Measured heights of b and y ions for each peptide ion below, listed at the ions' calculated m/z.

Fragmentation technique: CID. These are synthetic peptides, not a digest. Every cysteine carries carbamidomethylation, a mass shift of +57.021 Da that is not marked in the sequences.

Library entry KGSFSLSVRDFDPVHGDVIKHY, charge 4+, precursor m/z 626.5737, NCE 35
182.081 <2> [y1+], 186.124 <1> [b2+], 187.445 <1> [y4+++]
220.467 <1> [y5+++], 224.121 <1> [y3++], 254.132 <1> [b5++]
273.156 <1> [b3+], 319.140 <18> [y2+], 321.519 <1> [b9+++]
323.503 <1> [y8+++], 330.197 <1> [y5++], 354.190 <1> [b7++]
356.526 <1> [y9+++], 416.222 <1> [y7++], 420.224 <1> [b4+]
427.219 <1> [y11+++], 447.226 <2> [b12+++], 447.235 <2> [y3+]
476.242 <4> [y12+++], 479.577 <2> [b13+++], 484.751 <17> [y8++]
507.256 <1> [b5+], 512.600 <1> [b14+++], 514.584 <2> [y13+++]
534.285 <2> [y9++], 539.288 <8> [b10++], 558.286 <3> [b15+++]
560.319 <4> [y4+], 566.618 <5> [y14+++], 577.293 <50> [b16+++]
582.812 <38> [y10++], 599.641 <6> [y15+++], 612.822 <10> [b11++]
620.340 <1> [b6+], 640.325 <2> [y11++], 648.659 <6> [b18+++]
659.388 <3> [y5+], 666.346 <1> [y17+++], 670.336 <100> [b12++]
686.353 <8> [b19+++], 695.357 <3> [y18+++], 707.372 <3> [b7+]
713.859 <2> [y12++], 718.862 <5> [b13++], 744.380 <4> [y19+++]
771.373 <2> [y13++], 773.390 <7> [y20+++], 774.738 <68> [b21+++]
792.397 <42> [y21+++], 806.441 <2> [b8+], 831.436 <13> [y7+]
836.926 <2> [b15++], 849.423 <11> [y14++], 865.436 <1> [b16++]
922.950 <2> [b17++], 942.474 <2> [y16++], 962.542 <1> [b9+]
968.495 <5> [y8+], 972.484 <5> [b18++], 1029.026 <19> [b19++]
1042.532 <1> [y18++], 1067.563 <1> [y9+], 1077.569 <1> [b10+]
1093.074 <2> [b20++], 1161.603 <1> [b21++], 1164.616 <1> [y10+]
1188.093 <1> [y21++], 1224.637 <1> [b11+], 1279.643 <1> [y11+]
1339.664 <1> [b12+], 1426.711 <1> [y12+], 1436.717 <1> [b13+]
1535.785 <1> [b14+], 1672.844 <1> [b15+]

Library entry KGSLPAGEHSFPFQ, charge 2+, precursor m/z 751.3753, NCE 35
273.156 <1> [b3+], 294.145 <5> [y2+], 306.179 <1> [b7++]
386.240 <6> [b4+], 391.198 <43> [y3+], 439.230 <1> [b9++]
446.203 <1> [y7++], 482.746 <3> [b10++], 483.293 <3> [b5+]
510.233 <1> [y9++], 538.266 <12> [y4+], 554.330 <3> [b6+]
556.280 <5> [b11++], 558.759 <2> [y10++], 604.807 <12> [b12++]
611.351 <2> [b7+], 615.301 <1> [y11++], 625.298 <3> [y5+]
658.817 <1> [y12++], 678.341 <62> [b13++], 687.328 <5> [y13++]
740.394 <4> [b8+], 762.357 <5> [y6+], 877.453 <14> [b9+]
891.400 <1> [y7+], 948.421 <4> [y8+], 964.485 <14> [b10+]
1019.458 <1> [y9+], 1111.553 <100> [b11+], 1116.511 <26> [y10+]
1208.606 <1> [b12+], 1229.595 <2> [y11+], 1316.627 <1> [y12+]
1355.674 <5> [b13+], 1373.648 <4> [y13+]

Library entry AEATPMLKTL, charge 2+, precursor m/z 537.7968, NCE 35
201.087 <18> [b2+], 233.150 <11> [y2+], 272.124 <10> [b3+]
303.188 <1> [y5++], 351.715 <8> [y6++], 361.245 <19> [y3+]
373.172 <42> [b4+], 402.238 <1> [y7++], 421.726 <6> [b8++]
437.757 <5> [y8++], 470.225 <4> [b5+], 472.250 <31> [b9++]
474.329 <7> [y4+], 502.278 <2> [y9++], 601.265 <4> [b6+]
605.369 <2> [y5+], 702.422 <100> [y6+], 714.349 <15> [b7+]
803.470 <17> [y7+], 842.444 <18> [b8+], 874.507 <24> [y8+]
943.492 <13> [b9+], 1003.549 <1> [y9+]

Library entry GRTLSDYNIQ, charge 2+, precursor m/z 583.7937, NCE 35
214.130 <1> [b2+], 258.150 <1> [b5++], 260.160 <11> [y2+]
315.178 <1> [b3+], 374.203 <5> [y3+], 397.196 <1> [b7++]
428.262 <7> [b4+], 454.217 <7> [b8++], 510.759 <56> [b9++]
515.294 <6> [b5+], 537.267 <5> [y4+], 555.283 <2> [y9++]
630.321 <7> [b6+], 652.294 <2> [y5+], 739.326 <4> [y6+]
793.384 <12> [b7+], 852.410 <1> [y7+], 907.427 <27> [b8+]
953.457 <1> [y8+], 1020.511 <100> [b9+]

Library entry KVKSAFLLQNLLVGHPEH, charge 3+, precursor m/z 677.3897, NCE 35
222.152 <1> [b4++], 228.171 <6> [b2+], 260.119 <2> [y4++]
285.119 <10> [y2+], 288.630 <4> [y5++], 331.205 <2> [b6++]
338.164 <7> [y6++], 356.266 <12> [b3+], 382.172 <60> [y3+]
387.747 <3> [b7++], 394.706 <9> [y7++], 443.298 <7> [b4+]
444.289 <7> [b8++], 451.248 <10> [y8++], 508.270 <21> [y9++]
508.319 <21> [b9++], 514.335 <9> [b5+], 519.231 <14> [y4+]
565.340 <38> [b10++], 572.299 <22> [y10++], 576.253 <90> [y5+]
621.882 <75> [b11++], 628.841 <28> [y11++], 661.403 <37> [b6+]
675.321 <1> [y6+], 685.383 <3> [y12++], 727.958 <49> [b13++]
756.469 <18> [b14++], 774.487 <32> [b7+], 788.405 <100> [y7+]
794.436 <12> [y14++], 824.998 <66> [b15++], 837.952 <21> [y15++]
873.525 <10> [b16++], 887.571 <27> [b8+], 901.489 <53> [y8+]
901.999 <53> [y16++], 938.046 <33> [b17++], 951.533 <65> [y17++]
1015.532 <37> [y9+], 1015.630 <37> [b9+], 1129.673 <6> [b10+]
1143.591 <8> [y10+], 1242.757 <1> [b11+], 1256.675 <2> [y11+]
1355.841 <1> [b12+], 1369.759 <1> [y12+], 1454.909 <2> [b13+]
1511.931 <1> [b14+]